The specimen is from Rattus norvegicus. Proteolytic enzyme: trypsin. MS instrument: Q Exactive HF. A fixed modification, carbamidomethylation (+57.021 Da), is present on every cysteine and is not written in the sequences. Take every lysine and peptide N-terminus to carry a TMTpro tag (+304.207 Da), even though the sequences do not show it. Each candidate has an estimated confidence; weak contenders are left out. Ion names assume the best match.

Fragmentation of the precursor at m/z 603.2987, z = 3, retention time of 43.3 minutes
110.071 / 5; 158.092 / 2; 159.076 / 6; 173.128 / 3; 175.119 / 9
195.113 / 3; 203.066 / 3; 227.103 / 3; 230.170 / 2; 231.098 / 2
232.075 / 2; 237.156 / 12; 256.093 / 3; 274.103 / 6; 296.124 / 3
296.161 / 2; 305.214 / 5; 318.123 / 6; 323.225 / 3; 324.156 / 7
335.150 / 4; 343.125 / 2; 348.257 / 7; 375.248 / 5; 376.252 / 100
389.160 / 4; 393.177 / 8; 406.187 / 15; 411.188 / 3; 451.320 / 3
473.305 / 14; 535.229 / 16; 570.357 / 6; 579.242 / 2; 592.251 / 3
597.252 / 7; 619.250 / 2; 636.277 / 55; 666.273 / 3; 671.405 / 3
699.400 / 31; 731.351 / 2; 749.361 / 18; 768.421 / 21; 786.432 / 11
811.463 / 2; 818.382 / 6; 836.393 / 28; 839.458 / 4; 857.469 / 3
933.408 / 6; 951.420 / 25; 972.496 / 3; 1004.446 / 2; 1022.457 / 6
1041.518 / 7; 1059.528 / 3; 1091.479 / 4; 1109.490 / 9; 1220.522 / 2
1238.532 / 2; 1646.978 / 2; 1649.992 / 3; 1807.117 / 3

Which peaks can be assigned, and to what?
175.119	y1 +R
335.150	y2 +C
406.187	y3 +A
535.229	y4 +E
636.277	y5 +T
749.361	y6 +L
836.393	y7 +S
951.420	y8 +D
1022.457	y9 +A
1109.490	y10 +S
1238.532	y11 +E
376.252	b1 +A
473.305	b2 +P
570.357	b3 +P
699.400	b4 +E
786.432	b5 +S
857.469	b6 +A
972.496	b7 +D
1059.528	b8 +S
158.092	y1-NH3
318.123	y2-NH3
389.160	y3-NH3
619.250	y5-NH3
731.351	y6-H2O
818.382	y7-H2O
933.408	y8-H2O
1004.446	y9-H2O
1091.479	y10-H2O
1220.522	y11-H2O
768.421	b5-H2O
839.458	b6-H2O
1041.518	b8-H2O
348.257	a1
671.405	a4
159.076	internal-SA
195.113	internal-PP
203.066	internal-DS
227.103	internal-PE
231.098	internal-TE
232.075	internal-AC
256.093	internal-SAD-H2O
274.103	internal-SAD
324.156	internal-PPE
411.188	internal-PPES
597.252	internal-PPESAD
305.214	tag ion

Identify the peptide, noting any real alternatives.
1. APPESADSLTEACR 0.99

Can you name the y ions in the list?
y1, y2, y3, y4, y5, y6, y7, y8, y9, y10 and y11.